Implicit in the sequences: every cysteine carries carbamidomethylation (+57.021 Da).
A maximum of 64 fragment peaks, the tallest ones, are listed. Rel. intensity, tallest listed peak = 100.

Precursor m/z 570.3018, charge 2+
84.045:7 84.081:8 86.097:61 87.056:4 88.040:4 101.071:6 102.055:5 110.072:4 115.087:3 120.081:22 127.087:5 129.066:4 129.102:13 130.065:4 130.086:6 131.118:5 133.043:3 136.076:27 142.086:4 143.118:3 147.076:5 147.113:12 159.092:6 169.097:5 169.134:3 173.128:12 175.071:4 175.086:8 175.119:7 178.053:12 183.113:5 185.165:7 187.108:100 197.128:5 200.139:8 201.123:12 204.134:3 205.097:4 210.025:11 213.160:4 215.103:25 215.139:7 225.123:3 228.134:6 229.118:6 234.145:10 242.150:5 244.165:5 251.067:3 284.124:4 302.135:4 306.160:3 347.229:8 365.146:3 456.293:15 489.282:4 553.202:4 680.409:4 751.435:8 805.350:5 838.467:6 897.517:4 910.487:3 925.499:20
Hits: {"DVSSGFTVISK": "confident, 99%"}
Calculated mass: 1138.5870 Da
Error: +1.8 ppm
Share of listed intensity explained: 60%
Backbone bonds with an ion: 6 of 10
Neutral mass: 1138.589 Da
Interpreted peaks:
y1 147.11
y2 234.15
y3 347.23
y7 751.44
y8 838.47
y9 925.50
b2 215.10
b3 302.14
y1-H2O 129.10
y1-NH3 130.09
b3-H2O 284.12
a1 88.04
a2 187.11
SS-CO internal 147.08
TV-CO internal 173.13
SS internal 175.07
TV-H2O internal 183.11
VI-CO internal 185.17
TV internal 201.12
GF internal 205.10
VI internal 213.16
imm K-NH3 84.08
imm L/I 86.10
imm F 120.08

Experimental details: The origin of the sample is Porites lobata. Recorded for this sample: material: coral fragment; extract: host S9 post-mitochondrial protein fraction, tryptic digest. The digestion used trypsin. Tandem mass spectra were obtained on Q Exactive by means of HCD fragmentation.